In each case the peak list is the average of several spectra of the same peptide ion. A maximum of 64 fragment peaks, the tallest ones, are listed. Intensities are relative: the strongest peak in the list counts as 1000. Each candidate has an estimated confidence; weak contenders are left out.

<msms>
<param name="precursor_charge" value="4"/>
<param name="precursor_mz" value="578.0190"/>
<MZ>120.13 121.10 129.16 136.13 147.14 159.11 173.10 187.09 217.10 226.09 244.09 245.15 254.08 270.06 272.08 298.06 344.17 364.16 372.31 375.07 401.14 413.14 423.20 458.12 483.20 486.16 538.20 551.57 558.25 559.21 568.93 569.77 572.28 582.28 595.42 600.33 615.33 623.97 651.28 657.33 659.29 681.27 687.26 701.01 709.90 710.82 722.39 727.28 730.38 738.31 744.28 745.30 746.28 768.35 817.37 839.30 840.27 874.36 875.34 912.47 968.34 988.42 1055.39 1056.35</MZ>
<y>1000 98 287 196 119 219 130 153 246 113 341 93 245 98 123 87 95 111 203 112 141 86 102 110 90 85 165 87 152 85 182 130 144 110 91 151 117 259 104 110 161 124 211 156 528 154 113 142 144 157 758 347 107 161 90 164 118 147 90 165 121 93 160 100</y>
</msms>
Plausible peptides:
- RPFGNDGFGDGSNNGSATGEKPK - secure, 99%
Molecular formula: C96H145N31O36 | Explained intensity: 54% | Cleavages seen: 18 of 22 | Order not shown by the fragments: R1-P2, G11-N13, G19-E20
Ions assigned: 120.13 is Imm-F; 744.28 is b7; 709.90 is y15(2+); 745.30 is b7 iso1; 244.09 is y2; 623.97 is y13(2+); 254.08 is b2; 687.26 is b6; 372.31 is y3; 659.29 is y6; 558.25 is y5; 874.36 is y9; 572.28 is b5; 730.38 is y7; 727.28 is b7-NH3; 401.14 is b3; 681.27 is y14(2+); 147.14 is y1; 226.09 is a2 or y2-H2O; 458.12 is b4; 344.17 is b6(2+); 988.42 is y10; 595.42 is y12(2+) or b12-H2O(2+); 817.37 is y8; 875.34 is y9 iso1; 483.20 is y4-H2O

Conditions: Taxon: Zea mays. Peptide fragmentation: HCD. Fragment masses are of low resolution, good to about 0.5 m/z.